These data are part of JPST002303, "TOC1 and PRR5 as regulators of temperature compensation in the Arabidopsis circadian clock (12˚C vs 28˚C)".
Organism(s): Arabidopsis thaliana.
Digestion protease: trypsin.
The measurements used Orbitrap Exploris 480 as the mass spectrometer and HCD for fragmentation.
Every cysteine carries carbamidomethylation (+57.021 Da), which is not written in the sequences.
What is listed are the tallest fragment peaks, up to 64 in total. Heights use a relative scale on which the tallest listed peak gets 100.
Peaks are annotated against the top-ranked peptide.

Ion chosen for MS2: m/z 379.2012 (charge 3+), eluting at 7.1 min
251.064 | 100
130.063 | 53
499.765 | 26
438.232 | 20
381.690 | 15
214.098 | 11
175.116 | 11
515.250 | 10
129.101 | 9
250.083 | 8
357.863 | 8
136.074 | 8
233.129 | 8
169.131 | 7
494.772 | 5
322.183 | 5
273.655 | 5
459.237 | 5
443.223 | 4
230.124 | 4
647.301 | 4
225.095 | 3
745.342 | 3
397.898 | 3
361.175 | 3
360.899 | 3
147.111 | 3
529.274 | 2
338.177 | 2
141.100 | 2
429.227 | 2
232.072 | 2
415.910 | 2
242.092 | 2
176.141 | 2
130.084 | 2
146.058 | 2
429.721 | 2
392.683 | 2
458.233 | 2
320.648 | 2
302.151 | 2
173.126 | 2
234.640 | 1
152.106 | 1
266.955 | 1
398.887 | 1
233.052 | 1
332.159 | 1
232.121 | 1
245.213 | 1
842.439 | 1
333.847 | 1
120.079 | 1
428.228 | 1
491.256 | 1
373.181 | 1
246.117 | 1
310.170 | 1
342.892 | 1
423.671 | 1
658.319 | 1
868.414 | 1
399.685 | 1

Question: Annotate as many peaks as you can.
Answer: 175.116 is y1 +R; 273.655 is y4²⁺ +TNR; 338.177 is y5²⁺ +E; 381.690 is y6²⁺ +S; 438.232 is y7²⁺ +I; 494.772 is y8²⁺ +I; 428.228 is y3-NH3; 529.274 is y4-NH3; 658.319 is y5-NH3; 745.342 is y6-NH3; 373.181 is y6-NH3²⁺; 429.227 is y7-H2O²⁺; 429.721 is y7-NH3²⁺; 443.223 is b4-H2O; 233.129 is a2; 357.863 is parent-CH4SO³⁺

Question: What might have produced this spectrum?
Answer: M(ox)IISETNRR
Posterior probability: 99%

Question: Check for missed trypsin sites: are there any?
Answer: Missed after R8; count 1.

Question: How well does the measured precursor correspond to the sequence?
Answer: Calculated m/z: 379.2011; error: +0.2 ppm.